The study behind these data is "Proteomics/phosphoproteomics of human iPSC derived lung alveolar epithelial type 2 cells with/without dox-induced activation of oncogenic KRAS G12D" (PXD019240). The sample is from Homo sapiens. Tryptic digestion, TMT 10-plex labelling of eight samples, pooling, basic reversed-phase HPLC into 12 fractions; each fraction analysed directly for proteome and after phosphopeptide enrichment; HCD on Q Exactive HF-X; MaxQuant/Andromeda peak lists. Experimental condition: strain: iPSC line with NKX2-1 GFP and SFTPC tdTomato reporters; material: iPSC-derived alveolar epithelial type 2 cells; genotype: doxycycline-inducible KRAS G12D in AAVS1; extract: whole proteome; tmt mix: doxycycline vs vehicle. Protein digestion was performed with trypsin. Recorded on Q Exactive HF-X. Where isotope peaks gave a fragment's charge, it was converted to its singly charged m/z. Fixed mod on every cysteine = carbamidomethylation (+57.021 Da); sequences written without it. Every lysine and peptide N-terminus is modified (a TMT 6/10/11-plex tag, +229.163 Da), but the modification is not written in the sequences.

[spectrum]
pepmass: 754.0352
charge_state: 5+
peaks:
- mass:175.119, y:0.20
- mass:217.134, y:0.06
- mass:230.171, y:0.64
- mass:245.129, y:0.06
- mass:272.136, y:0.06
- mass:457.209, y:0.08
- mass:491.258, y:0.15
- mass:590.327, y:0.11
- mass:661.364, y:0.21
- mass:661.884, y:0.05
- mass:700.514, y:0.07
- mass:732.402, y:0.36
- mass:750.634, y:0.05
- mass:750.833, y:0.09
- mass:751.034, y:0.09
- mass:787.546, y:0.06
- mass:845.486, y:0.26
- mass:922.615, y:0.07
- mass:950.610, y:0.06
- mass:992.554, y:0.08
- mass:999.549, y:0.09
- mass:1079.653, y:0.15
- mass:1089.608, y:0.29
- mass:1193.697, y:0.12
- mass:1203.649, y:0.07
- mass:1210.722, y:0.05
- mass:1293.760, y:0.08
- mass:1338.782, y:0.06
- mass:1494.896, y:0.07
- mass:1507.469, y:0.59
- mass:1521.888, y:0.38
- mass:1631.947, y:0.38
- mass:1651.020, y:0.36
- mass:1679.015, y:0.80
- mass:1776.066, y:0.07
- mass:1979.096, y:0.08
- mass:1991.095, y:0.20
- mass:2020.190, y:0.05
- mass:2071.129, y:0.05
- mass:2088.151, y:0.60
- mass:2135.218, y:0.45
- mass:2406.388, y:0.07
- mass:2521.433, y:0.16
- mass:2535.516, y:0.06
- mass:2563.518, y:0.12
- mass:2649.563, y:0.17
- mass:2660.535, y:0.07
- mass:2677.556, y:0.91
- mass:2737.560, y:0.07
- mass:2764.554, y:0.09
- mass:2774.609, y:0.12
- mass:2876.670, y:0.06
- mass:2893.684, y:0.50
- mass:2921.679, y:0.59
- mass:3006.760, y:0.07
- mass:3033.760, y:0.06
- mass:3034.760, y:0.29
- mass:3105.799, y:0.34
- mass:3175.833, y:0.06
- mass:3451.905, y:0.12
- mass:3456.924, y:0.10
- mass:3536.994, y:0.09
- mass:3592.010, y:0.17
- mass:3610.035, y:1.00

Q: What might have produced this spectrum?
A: LKSYENQKPPFDAKNPFLAAVTTNR
Certainty: 0.99

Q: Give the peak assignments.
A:
- b(15), 2677.556
- b(8), 1679.015
- cleaved tag, 230.171
- y(17), 2088.151
- b(17), 2921.679
- a(17), 2893.684
- b(12), 2135.218
- y(13), 1631.947
- y(7), 732.402
- a(8), 1651.020
- b(19), 3105.799
- y(10), 1089.608
- b(18), 3034.760
- y(8), 845.486
- y(6), 661.364
- y(1), 175.119
- y(16), 1991.095
- a(15), 2649.563
- b(5), 1079.653
- y(4), 491.258
- b(6), 1193.697
- b(16), 2774.609
- b(14), 2563.518
- y(5), 590.327
- prec-NH3^5+ iso1, 750.833
- prec-NH3^5+ iso2, 751.034
- int PPFD, 457.209
- y(9), 992.554
- b(2), 700.514
- y(11), 1203.649
- b(15)-NH3, 2660.535
- a(4), 922.615
- a(18), 3006.760
- b(9), 1776.066
- int PF, 245.129
- int PF-CO, 217.134
- b(4), 950.610
- y(2)-NH3, 272.136
- b(3), 787.546
- a(14), 2535.516
- y(17)-NH3, 2071.129
- b(11), 2020.190
- prec-NH3^5+, 750.634